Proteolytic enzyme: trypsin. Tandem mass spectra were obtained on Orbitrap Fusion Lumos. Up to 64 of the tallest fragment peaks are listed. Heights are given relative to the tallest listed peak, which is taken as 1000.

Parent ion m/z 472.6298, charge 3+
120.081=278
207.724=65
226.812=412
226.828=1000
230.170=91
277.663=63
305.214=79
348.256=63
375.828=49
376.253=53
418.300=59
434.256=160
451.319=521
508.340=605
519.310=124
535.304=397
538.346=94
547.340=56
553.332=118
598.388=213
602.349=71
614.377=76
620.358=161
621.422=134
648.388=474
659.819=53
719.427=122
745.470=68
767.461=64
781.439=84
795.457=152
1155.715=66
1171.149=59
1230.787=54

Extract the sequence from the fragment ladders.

Precursor at m/z 472.6298 and 3+, hence neutral mass 1414.868 Da.

y ions in order from the C-terminus, measured from water plus a proton (19.018):
y1 451.319: +432.301 = K(+304.21)
y2 508.340: +57.021 = G
y3 621.422: +113.082 = L/I
From: last y ion; to: whole peptide (MH+); difference: 794.45 = residues not identified by this step

b ions in order from the N-terminus, measured from a proton (1.007):
b1 434.256: +433.249 = E with the terminal +304.21
b2 535.304: +101.048 = T
b3 648.388: +113.084 = L/I
b4 795.457: +147.069 = F
From the final b ion to the whole peptide (MH+ minus water): 602.41 = residues not identified by this step

Sequence matched: [TMTpro]-ETIFIGK[TMTpro] (theoretical mass 1414.868 Da). The steps do not tell L from I, so the letters chosen there are not shown by the ladders.

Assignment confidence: very high, 99%
Labelled peaks: Imm-F 120.081; tag ion 305.214; b_1 434.256; y_1 451.319; y_2 508.340; b_2 535.304; y_3 621.422; b_3 648.388; a_4 767.461; b_4 795.457